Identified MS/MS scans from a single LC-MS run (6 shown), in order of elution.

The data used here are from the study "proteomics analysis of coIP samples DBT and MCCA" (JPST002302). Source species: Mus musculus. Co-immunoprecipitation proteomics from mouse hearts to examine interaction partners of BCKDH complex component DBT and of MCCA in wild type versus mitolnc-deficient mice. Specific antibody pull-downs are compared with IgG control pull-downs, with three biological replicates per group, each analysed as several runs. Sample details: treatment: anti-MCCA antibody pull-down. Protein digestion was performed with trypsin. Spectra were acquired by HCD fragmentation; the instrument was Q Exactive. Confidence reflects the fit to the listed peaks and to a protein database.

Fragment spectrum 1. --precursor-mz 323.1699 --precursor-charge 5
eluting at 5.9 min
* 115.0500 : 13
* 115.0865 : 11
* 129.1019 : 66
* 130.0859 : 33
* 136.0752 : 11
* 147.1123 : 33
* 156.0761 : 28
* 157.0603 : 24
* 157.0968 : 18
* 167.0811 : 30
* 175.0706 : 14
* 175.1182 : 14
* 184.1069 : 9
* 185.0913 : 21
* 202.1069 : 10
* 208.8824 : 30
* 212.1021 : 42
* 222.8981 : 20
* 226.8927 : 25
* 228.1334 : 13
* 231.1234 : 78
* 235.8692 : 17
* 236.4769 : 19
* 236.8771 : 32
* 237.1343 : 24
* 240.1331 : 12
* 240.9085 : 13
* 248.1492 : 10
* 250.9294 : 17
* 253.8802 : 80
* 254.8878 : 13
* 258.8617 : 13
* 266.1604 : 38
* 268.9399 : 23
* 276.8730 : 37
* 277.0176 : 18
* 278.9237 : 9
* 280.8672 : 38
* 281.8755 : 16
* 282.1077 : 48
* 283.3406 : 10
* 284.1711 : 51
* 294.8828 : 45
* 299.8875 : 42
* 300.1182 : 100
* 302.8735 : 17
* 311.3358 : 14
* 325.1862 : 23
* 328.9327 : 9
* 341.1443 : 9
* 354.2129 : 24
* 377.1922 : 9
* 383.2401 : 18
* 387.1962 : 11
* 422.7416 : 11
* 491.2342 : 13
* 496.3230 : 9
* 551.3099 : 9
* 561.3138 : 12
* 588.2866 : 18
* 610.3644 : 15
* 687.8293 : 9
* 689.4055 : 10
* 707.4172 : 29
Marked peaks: 147.11 (y1 +K) | 284.17 (y2 +H) | 383.24 (y3 +V) | 496.32 (y4 +L) | 610.36 (y5 +N) | 707.42 (y6 +P) | 354.21 (y6 2+) | 236.48 (y6 3+) | 422.74 (y7 2+ +H) | 551.31 (y9 2+ +EK) | 185.09 (b2 +PS) | 300.12 (b3 +D) | 129.10 (y1-H2O) | 130.09 (y1-NH3) | 266.16 (y2-H2O) | 167.08 (b2-H2O) | 282.11 (b3-H2O) | 157.10 (a2) | 325.19 (internal PNL) | 341.14 (internal PNE) | 561.31 (internal PNLVH)
Possible identities:
#1 PSDPNEKHPNLVHK	99%

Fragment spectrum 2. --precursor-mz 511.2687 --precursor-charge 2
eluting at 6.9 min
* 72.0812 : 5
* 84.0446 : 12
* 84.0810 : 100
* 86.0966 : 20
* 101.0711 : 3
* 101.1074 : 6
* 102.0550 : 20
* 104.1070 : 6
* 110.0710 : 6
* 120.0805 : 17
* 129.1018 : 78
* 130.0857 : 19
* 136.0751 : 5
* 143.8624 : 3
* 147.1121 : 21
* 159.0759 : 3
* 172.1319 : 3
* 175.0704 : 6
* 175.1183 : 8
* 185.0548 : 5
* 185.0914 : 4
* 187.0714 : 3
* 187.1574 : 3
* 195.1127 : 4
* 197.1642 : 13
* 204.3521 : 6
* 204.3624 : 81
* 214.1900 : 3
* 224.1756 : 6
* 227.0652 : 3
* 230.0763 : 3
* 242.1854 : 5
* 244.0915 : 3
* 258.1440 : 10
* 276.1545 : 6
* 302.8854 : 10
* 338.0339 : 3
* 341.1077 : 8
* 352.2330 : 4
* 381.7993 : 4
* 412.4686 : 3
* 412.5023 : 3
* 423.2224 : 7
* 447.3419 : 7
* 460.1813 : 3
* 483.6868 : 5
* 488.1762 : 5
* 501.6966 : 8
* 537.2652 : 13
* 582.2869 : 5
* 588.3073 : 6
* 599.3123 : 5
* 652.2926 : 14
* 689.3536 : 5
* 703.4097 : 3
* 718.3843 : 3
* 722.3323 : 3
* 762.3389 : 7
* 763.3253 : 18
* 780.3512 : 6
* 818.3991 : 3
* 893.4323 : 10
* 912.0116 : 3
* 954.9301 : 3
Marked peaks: 147.11 (y1 +K) | 276.15 (y2 +E) | 423.22 (y3 +F) | 537.27 (y4 +N) | 652.29 (y5 +N(deam)) | 780.35 (y6 +Q) | 893.43 (y7 +I) | 242.19 (b2 +KI) | 599.31 (b5 +QN(deam)N) | 129.10 (y1-H2O) | 130.09 (y1-NH3) | 258.14 (y2-H2O) | 762.34 (y6-H2O) | 763.33 (y6-NH3) | 224.18 (b2-H2O) | 352.23 (b3-H2O) | 582.29 (b5-NH3) | 101.11 (a1) | 214.19 (a2) | 84.04 (Imm-E-H2O) | 84.08 (Imm-K-NH3) | 86.10 (Imm-L/I) | 101.07 (Imm-Q) | 102.06 (Imm-E) | 120.08 (Imm-F)
Possible identities:
#1 KIQN(deam)NFEK	90%
#2 KIQNN(deam)FEK	10%
These differ only in where the modification sits.

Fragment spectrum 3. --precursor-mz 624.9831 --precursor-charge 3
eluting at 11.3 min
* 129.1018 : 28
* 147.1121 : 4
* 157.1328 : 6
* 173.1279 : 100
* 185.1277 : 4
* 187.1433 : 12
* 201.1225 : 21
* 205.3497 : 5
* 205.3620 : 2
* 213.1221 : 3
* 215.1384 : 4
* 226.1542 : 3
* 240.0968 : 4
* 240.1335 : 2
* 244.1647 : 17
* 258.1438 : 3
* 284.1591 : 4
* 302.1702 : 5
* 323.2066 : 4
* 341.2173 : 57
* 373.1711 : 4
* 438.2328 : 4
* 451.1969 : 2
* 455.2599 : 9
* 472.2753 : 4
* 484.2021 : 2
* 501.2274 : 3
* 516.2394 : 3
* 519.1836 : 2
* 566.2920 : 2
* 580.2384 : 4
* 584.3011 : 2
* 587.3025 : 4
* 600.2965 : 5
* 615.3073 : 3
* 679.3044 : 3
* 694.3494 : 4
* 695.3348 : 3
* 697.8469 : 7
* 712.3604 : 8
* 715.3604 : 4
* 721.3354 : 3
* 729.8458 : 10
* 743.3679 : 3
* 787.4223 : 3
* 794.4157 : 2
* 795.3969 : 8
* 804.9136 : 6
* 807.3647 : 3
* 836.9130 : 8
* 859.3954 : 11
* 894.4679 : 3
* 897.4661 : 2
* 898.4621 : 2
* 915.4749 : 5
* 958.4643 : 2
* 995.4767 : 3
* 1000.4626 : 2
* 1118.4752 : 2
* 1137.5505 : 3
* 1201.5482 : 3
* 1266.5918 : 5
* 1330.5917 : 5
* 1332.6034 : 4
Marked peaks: 147.11 (y1 +K) | 244.16 (y2 +P) | 341.22 (y3 +P) | 455.26 (y4 +N) | 584.30 (y5 +Q(deam)) | 712.36 (y6 +Q) | 859.40 (y7 +M(ox)) | 958.46 (y8 +V) | 1201.55 (y10 +DQ) | 1330.59 (y11 +E) | 729.85 (y12 2+ +K) | 836.91 (y14 2+ +TI) | 201.12 (b2 +TV) | 302.17 (b3 +T) | 787.42 (b7) | 915.47 (b8 +Q) | 129.10 (y1-H2O) | 226.15 (y2-H2O) | 323.21 (y3-H2O) | 438.23 (y4-NH3) | 695.33 (y6-NH3) | 795.40 (y7-CH4SO) | 894.47 (y8-CH4SO) | 1137.55 (y10-CH4SO) | 1266.59 (y11-CH4SO) | 697.85 (y12-CH4SO 2+) | 721.34 (y12-NH3 2+) | 804.91 (y14-CH4SO 2+) | 284.16 (b3-H2O) | 897.47 (b8-H2O) | 173.13 (a2) | 187.14 (internal TI-CO) | 215.14 (internal TI) | 240.13 (internal KE-H2O) | 258.14 (internal KE) | 373.17 (internal KED) | 472.28 (internal TIKE) | 501.23 (internal KEDQ) | 519.18 (internal M(ox)QQ(deam)N) | 898.46 (b8-H2O isotope)
Possible identities:
#1 TVTIKEDQVM(ox)QQ(deam)NPPK	95%

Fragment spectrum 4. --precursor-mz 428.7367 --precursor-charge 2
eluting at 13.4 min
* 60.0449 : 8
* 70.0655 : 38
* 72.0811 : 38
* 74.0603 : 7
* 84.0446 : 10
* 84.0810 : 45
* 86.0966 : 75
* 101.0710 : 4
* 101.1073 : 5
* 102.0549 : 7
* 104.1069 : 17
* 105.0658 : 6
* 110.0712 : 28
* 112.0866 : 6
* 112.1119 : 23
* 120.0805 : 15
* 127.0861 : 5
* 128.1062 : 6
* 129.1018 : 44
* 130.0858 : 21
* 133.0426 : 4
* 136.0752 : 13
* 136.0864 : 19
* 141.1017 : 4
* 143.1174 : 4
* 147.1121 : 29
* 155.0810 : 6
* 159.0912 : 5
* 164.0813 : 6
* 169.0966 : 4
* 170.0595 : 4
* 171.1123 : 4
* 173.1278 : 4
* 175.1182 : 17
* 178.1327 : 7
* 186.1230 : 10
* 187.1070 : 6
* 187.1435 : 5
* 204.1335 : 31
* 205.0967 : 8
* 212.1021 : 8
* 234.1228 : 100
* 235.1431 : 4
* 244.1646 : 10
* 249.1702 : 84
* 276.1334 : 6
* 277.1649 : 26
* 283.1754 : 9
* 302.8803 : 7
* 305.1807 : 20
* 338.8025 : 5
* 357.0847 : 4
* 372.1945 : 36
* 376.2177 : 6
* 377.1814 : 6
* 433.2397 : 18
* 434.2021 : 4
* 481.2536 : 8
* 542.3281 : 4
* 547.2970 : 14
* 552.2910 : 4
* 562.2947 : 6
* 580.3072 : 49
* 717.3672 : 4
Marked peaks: 147.11 (y1 +K) | 204.13 (y2 +G) | 305.18 (y3 +T) | 376.22 (y4 +A) | 433.24 (y5 +G) | 580.31 (y6 +F) | 717.37 (y7 +H) | 277.16 (b2 +(+26)-IH) | 481.25 (b4 +FG) | 552.29 (b5 +A) | 129.10 (y1-H2O) | 130.09 (y1-NH3) | 186.12 (y2-H2O) | 187.11 (y2-NH3) | 562.29 (y6-H2O) | 112.11 (a1) | 249.17 (a2) | 205.10 (internal FG) | 276.13 (internal FGA) | 377.18 (internal FGAT) | 74.06 (Imm-T) | 84.08 (Imm-K-NH3) | 86.10 (Imm-L/I) | 101.11 (Imm-K) | 110.07 (Imm-H) | 120.08 (Imm-F)
Possible identities:
#1 (+26)-IHFGATGK	85%

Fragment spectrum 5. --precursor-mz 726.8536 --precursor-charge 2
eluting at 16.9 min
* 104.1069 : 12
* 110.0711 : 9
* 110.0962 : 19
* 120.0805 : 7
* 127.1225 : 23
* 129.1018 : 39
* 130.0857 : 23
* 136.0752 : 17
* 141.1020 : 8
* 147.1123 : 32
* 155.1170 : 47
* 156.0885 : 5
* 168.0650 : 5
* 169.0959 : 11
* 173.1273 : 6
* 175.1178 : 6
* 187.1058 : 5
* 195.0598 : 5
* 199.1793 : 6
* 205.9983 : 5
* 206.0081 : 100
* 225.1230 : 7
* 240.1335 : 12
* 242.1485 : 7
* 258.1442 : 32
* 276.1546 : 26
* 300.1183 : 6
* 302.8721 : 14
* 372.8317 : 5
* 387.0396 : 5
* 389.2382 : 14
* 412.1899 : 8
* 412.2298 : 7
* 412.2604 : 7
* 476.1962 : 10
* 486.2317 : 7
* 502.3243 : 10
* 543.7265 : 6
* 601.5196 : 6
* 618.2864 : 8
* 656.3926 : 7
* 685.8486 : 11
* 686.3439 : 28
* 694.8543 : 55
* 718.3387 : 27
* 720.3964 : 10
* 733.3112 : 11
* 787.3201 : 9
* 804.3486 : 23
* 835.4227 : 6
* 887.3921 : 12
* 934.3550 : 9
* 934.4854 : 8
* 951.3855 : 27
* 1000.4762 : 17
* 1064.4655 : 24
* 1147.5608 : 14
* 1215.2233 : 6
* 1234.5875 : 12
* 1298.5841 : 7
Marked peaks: 147.11 (y1 +K) | 276.15 (y2 +E) | 389.24 (y3 +I) | 502.32 (y4 +L) | 720.40 (y6 +AM(ox)) | 835.42 (y7 +D) | 1298.58 (y11) | 155.12 (b1 +(+26)-K) | 242.15 (b2 +S) | 618.29 (b5 +FND) | 733.31 (b6 +D) | 804.35 (b7 +A) | 951.39 (b8 +M(ox)) | 476.20 (b8 2+) | 1064.47 (b9 +L) | 129.10 (y1-H2O) | 130.09 (y1-NH3) | 258.14 (y2-H2O) | 656.39 (y6-CH4SO) | 1147.56 (y10-CH4SO) | 1234.59 (y11-CH4SO) | 225.12 (b2-NH3) | 486.23 (b4-NH3) | 787.32 (b7-NH3) | 887.39 (b8-CH4SO) | 934.36 (b8-NH3) | 1000.48 (b9-CH4SO) | 127.12 (a1) | 694.85 (precursor-CH4SO 2+) | 718.34 (precursor-NH3 2+) | 120.08 (Imm-F)
Possible identities:
#1 (+26)-KSFNDDAM(ox)LIEK	90%

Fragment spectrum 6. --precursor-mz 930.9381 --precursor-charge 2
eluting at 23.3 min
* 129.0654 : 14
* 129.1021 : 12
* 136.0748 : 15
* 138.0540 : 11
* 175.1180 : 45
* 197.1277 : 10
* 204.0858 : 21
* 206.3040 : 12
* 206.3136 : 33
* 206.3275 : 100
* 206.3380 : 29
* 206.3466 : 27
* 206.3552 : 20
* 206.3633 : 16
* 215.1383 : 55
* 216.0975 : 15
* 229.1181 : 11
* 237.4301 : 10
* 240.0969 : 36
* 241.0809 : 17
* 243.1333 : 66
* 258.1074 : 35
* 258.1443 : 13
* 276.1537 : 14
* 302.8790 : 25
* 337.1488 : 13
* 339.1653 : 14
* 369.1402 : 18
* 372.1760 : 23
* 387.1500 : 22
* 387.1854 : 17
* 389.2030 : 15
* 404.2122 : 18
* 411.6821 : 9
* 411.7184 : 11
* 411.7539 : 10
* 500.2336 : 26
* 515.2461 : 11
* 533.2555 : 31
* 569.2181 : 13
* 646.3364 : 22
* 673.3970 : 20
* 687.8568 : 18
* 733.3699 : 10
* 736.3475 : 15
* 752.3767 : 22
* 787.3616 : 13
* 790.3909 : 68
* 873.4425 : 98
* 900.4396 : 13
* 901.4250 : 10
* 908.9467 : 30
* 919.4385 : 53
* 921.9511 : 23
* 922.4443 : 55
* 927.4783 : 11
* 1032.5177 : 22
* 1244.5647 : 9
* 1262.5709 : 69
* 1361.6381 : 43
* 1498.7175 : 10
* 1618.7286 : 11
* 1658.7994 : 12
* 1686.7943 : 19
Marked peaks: 276.15 (y2 +EK) | 404.21 (y3 +Q) | 533.26 (y4 +E) | 646.34 (y5 +L) | 733.37 (y6 +S) | 790.39 (y7 +G) | 919.44 (y8 +E) | 1032.52 (y9 +L) | 1262.57 (y11 +DD) | 1361.64 (y12 +V) | 1618.73 (y14 +Q(deam)Q) | 243.13 (b2 +LE) | 372.18 (b3 +Q(deam)) | 500.23 (b4 +Q) | 129.10 (y1-H2O) | 258.14 (y2-H2O) | 387.19 (y3-NH3) | 515.25 (y4-H2O) | 901.43 (y8-H2O) | 1244.56 (y11-H2O) | 736.35 (y13-H2O 2+) | 215.14 (a2) | 369.14 (internal EQ(deam)Q-H2O) | 387.15 (internal EQ(deam)Q)
Possible identities:
#1 LEQ(deam)QVDDLEGSLEQEK	99%